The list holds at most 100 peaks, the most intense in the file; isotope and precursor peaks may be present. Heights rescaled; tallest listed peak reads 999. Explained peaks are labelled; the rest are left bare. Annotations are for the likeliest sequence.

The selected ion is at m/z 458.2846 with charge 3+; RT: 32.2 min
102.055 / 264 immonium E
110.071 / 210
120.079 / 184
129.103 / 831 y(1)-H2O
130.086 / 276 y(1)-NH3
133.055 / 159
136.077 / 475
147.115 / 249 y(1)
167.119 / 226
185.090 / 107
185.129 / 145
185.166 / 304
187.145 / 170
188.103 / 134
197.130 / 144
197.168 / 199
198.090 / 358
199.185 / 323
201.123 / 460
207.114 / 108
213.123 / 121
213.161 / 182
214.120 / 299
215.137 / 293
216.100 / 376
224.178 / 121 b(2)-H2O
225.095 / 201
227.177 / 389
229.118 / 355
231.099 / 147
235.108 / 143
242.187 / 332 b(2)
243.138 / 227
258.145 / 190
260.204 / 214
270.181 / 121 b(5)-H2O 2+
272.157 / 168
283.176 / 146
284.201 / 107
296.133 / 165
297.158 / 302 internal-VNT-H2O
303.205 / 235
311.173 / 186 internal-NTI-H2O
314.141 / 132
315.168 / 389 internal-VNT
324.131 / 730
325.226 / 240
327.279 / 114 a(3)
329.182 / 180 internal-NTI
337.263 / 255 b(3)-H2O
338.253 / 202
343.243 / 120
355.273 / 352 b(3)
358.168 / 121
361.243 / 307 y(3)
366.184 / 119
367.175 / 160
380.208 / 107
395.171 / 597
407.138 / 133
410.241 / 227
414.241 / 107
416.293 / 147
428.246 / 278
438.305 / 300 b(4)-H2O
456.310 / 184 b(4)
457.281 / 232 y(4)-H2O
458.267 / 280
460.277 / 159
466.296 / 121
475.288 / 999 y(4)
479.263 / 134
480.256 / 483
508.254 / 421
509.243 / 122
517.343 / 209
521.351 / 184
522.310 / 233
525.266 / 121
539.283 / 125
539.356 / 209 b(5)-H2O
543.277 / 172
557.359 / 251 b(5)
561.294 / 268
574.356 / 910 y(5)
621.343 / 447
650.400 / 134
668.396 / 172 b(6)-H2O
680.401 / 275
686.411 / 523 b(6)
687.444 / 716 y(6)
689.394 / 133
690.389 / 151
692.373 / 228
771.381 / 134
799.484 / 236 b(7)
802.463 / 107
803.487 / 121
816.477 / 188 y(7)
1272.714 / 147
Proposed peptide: KLITTELVNTIK, secure, 99%
Molecular formula: C62H113N15O19
Precursor error: -1.3 ppm
Intensity explained: 37%
Backbone bonds with an ion: 9 of 11
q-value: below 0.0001
Residues the ladder does not order: K1-L2, T10-I11

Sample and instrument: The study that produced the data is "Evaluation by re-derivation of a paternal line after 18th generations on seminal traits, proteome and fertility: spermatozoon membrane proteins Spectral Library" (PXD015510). The sample material stems from Oryctolagus cuniculus cuniculus. The study asks whether 18 generations of selection for daily growth in a paternal rabbit line changed seminal traits, seminal plasma and sperm proteome, and fertility, comparing two groups re-derived from vitrified embryos. This dataset is the spectral library for spermatozoon membrane proteins, built from a pool of all membrane samples. Recorded for this sample: strain: paternal line R; material: spermatozoa. Enzymatic digestion was performed using trypsin. Spectra were acquired on TripleTOF 5600.